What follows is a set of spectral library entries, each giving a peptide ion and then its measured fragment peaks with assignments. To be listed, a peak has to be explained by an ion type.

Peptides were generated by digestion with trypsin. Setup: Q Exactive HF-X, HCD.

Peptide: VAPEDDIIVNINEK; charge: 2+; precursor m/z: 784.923
1398.720 = 11 y12 / 1301.676 = 14 y11 / 1172.628 = 28 y10 / 1057.598 = 11 y9 / 829.488 = 52 y7 / 735.391 = 10 y13++ / 716.403 = 41 y6 / 699.868 = 100 y12++ / 690.865 = 7 y12-H2O++ / 683.331 = 16 int. PEDDII
617.333 = 34 y5 / 570.246 = 28 int. PEDDI / 503.288 = 8 y4 / 457.163 = 44 int. PEDD / 390.203 = 19 y3 / 342.134 = 24 int. PED / 228.137 = 8 int. NI / 227.105 = 35 int. PE / 200.142 = 9 int. NI-CO / 199.110 = 20 int. PE-CO
171.115 = 11 b2 / 147.114 = 9 y1 / 143.120 = 15 a2 / 129.104 = 7 y1-H2O
Estimated probability: 99%

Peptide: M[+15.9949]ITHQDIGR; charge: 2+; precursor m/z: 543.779
826.427 = 100 y7 / 742.332 = 15 b6 / 725.377 = 50 y6 / 588.313 = 43 y5 / 511.780 = 81 parent-CH4SO++ / 460.258 = 21 y4 / 413.717 = 59 y7++ / 363.191 = 37 y6++ / 362.179 = 17 b3 / 345.228 = 49 y3
298.178 = 11 b3-CH4SO / 261.130 = 31 b2 / 239.117 = 11 int. TH / 233.134 = 86 a2 / 232.143 = 12 y2 / 197.131 = 17 b2-CH4SO / 175.121 = 23 y1 / 110.073 = 20 H immonium
Estimated probability: 99%

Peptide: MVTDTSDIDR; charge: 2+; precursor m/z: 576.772
1021.490 = 8 y9 / 922.423 = 80 y8 / 904.403 = 5 y8-H2O / 821.374 = 17 y7 / 706.345 = 29 y6 / 605.296 = 12 y5 / 518.263 = 4 y4 / 403.235 = 10 y3 / 231.119 = 26 b2 / 217.085 = 6 int. TD
203.124 = 100 a2 / 175.121 = 21 y1 / 104.055 = 19 M immonium
Estimated probability: 99%

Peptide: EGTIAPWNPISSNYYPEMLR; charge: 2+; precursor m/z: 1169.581
1866.916 = 39 y15 / 1583.774 = 22 y13 / 1469.728 = 100 y12 / 1259.587 = 37 y10 / 1172.556 = 20 y9 / 971.475 = 9 y7 / 969.474 = 20 y16++ / 933.960 = 39 y15++ / 852.396 = 9 b8-NH3 / 808.412 = 23 y6
735.370 = 9 y12++ / 645.348 = 66 y5 / 608.323 = 9 int. PWNPI / 472.249 = 11 b5 / 469.226 = 11 int. APWN / 454.236 = 22 b5-H2O / 398.187 = 60 int. PWN / 383.197 = 23 b4-H2O / 288.122 = 16 b3 / 284.143 = 25 int. PW
270.112 = 16 b3-H2O / 256.148 = 11 int. PW-CO / 175.121 = 11 y1
Estimated probability: 99%

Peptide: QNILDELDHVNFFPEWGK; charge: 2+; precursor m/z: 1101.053
1585.788 = 15 b13 / 1568.769 = 17 b13-NH3 / 1421.678 = 10 b12-NH3 / 1274.609 = 10 b11-NH3 / 1260.631 = 16 y10 / 1160.566 = 9 b10-NH3 / 1092.542 = 59 parent-NH3++ / 1092.057 = 15 parent-H2O++ / 1061.508 = 9 b9-NH3 / 1025.507 = 22 y8 13C
1024.498 = 17 y8 / 923.456 = 9 y15++ / 763.384 = 19 y6 / 713.359 = 14 b6 / 696.332 = 10 b6-NH3 / 616.317 = 100 y5 / 390.219 = 43 y3 / 356.197 = 20 b3 / 339.170 = 13 b3-NH3 / 338.185 = 9 b3-H2O
243.112 = 29 b2 / 227.105 = 11 int. PE / 204.137 = 23 y2 / 159.094 = 14 W immonium / 147.115 = 15 y1 / 129.104 = 10 y1-H2O / 120.082 = 10 F immonium
Estimated probability: 99%